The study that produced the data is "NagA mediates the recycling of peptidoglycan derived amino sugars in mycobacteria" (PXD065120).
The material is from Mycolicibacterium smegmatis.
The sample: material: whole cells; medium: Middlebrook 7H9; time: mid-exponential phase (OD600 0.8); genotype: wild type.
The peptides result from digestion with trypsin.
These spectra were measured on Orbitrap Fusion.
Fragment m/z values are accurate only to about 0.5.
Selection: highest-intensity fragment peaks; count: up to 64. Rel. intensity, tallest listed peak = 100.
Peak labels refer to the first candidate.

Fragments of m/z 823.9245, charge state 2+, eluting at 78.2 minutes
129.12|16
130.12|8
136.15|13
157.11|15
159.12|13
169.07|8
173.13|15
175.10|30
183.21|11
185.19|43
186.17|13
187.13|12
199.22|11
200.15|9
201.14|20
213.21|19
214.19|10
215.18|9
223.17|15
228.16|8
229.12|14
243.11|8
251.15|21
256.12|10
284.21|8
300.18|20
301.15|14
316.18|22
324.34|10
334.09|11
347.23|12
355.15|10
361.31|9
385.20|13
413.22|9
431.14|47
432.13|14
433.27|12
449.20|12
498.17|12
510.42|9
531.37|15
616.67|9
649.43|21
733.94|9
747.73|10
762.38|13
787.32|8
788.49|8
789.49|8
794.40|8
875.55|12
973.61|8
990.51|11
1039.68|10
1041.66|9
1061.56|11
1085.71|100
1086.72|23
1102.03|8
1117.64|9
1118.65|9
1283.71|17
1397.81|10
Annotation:
- 175.10: y1 +R
- 649.43: y7
- 762.38: y8 +I
- 875.55: y9 +L
- 1085.71: y11 +PL
- 334.09: b3 +EGM(+15.99)
- 449.20: b4 +D
- 157.11: y1-H2O
- 169.07: b2-H2O
- 316.18: b3-H2O
- 431.14: b4-H2O
- 159.12: a2
- 432.13: b4-H2O isotope
- 1086.72: y11 isotope
Candidate: EGM(+15.99)DIPLLIGGATTSR (confident, 99%)
PTMs: oxidation on M3
Intensity explained: 36%
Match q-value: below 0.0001